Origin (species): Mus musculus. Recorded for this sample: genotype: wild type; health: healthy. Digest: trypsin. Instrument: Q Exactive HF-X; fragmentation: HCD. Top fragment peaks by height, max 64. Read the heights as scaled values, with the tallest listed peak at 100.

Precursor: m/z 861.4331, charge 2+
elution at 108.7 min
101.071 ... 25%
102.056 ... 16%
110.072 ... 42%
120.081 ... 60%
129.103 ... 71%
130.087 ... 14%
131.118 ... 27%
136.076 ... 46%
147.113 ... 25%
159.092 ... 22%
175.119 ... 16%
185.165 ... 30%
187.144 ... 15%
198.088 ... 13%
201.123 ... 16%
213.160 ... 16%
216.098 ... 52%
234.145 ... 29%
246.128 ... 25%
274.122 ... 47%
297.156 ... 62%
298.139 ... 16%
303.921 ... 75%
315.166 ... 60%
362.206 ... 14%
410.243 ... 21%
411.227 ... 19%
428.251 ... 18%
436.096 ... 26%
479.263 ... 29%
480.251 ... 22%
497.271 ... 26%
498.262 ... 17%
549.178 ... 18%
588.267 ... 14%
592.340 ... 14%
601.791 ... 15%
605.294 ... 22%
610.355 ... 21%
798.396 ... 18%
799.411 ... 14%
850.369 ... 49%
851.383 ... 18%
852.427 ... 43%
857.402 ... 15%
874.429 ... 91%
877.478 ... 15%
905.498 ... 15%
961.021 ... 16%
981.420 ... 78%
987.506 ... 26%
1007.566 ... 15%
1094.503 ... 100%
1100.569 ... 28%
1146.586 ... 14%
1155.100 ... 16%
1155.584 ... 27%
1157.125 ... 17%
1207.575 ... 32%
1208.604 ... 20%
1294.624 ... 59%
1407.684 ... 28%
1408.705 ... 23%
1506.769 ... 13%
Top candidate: QSVLSIIMNMNEQSK
Reliability: 99%
Cleavages seen: 11 of 14
Protein match: Phosphatidylinositol-3,5-bisphosphate 3-phosphatase MTMR6 (Mtmr6, Q8VE11)
Neutral mass: 1720.852 Da
Residues whose order the peaks leave open: Q1-S2, N9-M10, N11-E12
Fragment annotation:
m/z 147.113: y1
m/z 234.145: y2
m/z 362.206: y3
m/z 605.294: y5
m/z 850.369: y7
m/z 981.420: y8
m/z 1094.503: y9
m/z 1207.575: y10
m/z 1294.624: y11
m/z 1407.684: y12
m/z 1506.769: y13
m/z 216.098: b2
m/z 315.166: b3
m/z 428.251: b4
m/z 129.103: y1-H2O
m/z 130.087: y1-NH3
m/z 588.267: y5-NH3
m/z 198.088: b2-H2O
m/z 297.156: b3-H2O
m/z 298.139: b3-NH3
m/z 410.243: b4-H2O
m/z 411.227: b4-NH3
m/z 497.271: b5-H2O
m/z 498.262: b5-NH3
m/z 610.355: b6-H2O
m/z 1100.569: b10-NH3
m/z 101.071: a1
m/z 852.427: parent-H2O(2+)
m/z 185.165: int(VL-CO)
m/z 201.123: int(LS)
m/z 213.160: int(VL)
m/z 102.056: imm E